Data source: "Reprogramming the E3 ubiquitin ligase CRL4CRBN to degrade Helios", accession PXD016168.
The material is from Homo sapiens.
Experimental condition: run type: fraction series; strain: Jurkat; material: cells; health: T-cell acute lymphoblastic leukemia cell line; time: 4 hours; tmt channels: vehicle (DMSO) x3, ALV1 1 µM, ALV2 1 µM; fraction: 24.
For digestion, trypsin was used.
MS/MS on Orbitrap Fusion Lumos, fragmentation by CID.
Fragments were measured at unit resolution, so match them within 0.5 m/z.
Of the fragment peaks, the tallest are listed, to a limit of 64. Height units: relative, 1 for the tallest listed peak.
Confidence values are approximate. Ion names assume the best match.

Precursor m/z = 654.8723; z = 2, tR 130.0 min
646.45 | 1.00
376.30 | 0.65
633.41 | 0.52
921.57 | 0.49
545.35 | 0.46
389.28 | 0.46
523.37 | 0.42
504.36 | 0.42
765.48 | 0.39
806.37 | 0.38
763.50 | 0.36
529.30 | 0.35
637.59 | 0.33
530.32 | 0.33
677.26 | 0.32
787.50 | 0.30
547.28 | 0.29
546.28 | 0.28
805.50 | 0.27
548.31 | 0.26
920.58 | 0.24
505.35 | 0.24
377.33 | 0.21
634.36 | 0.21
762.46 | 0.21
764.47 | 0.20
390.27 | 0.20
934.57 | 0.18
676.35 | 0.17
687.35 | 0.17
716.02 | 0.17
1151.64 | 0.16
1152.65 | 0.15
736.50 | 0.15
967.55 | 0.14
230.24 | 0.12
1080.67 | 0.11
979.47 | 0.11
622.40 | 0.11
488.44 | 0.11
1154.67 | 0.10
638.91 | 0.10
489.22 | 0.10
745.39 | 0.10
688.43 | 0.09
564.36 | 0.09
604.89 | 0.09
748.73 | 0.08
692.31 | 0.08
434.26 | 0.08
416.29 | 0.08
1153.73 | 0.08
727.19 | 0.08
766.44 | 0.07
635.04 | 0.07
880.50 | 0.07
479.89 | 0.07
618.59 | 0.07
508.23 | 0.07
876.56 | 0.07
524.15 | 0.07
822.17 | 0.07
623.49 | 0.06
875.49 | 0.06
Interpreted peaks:
y3 389.28
y4 504.36
b3 545.35
b4 692.31
y6 764.47
b5-H2O 787.50
b5 805.50
b6 920.58
Matches:
1) (+229.16)-TVDFIDLTR (high)
Matched intensity: 18% | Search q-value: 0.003 | Taxon: Homo sapiens | Precursor neutral mass: 1307.730 Da